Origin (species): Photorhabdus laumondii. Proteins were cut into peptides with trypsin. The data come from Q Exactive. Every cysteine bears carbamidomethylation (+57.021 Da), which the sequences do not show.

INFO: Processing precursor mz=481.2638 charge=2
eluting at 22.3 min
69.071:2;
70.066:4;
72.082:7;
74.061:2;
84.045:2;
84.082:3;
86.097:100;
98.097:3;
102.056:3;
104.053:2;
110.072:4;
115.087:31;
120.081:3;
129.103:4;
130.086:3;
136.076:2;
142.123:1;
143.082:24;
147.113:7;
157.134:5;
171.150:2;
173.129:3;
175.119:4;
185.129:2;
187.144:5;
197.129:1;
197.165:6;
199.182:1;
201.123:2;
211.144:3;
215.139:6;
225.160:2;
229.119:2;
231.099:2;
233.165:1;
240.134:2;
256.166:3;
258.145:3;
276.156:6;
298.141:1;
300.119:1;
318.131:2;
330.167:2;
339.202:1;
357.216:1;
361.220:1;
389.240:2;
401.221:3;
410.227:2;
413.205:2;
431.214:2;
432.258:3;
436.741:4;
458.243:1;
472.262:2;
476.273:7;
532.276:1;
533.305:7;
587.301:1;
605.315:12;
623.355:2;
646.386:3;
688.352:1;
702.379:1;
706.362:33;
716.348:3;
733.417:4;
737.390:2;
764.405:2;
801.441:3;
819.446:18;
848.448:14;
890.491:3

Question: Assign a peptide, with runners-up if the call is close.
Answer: AALTESLEK, probability 99%

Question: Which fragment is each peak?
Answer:
- y(1), 147.113
- y(2), 276.156
- y(3), 389.240
- y(4), 476.273
- y(5), 605.315
- y(6), 706.362
- y(7), 819.446
- y(7)^2, 410.227
- y(8), 890.491
- b(2), 143.082
- b(3), 256.166
- b(4), 357.216
- y(1)-H2O, 129.103
- y(1)-NH3, 130.086
- y(2)-H2O, 258.145
- y(5)-H2O, 587.301
- y(6)-H2O, 688.352
- y(7)-H2O, 801.441
- y(7)-H2O^2, 401.221
- y(8)-H2O^2, 436.741
- b(4)-H2O, 339.202
- a(2), 115.087
- prec-H2O^2, 472.262
- int. AL-CO, 157.134
- int. SL-CO, 173.129
- int. AL, 185.129
- int. LT-CO, 187.144
- int. LT-H2O, 197.129
- int. SL, 201.123
- int. LT, 215.139
- int. TE, 231.099
- int. TES-H2O, 300.119
- int. TES, 318.131
- int. ESL, 330.167
- int. LTES, 431.214
- imm T, 74.061
- imm E-H2O, 84.045
- imm K-NH3, 84.082
- imm L/I, 86.097
- imm E, 102.056
Apparently also in the isolation window: IDSLTAVSR (2+), giving y(1) 175.119, b(2) 229.119, y(3) 361.220, y(4) 432.258, y(5) 533.305, y(6) 646.386, y(7) 733.417, y(8) 848.448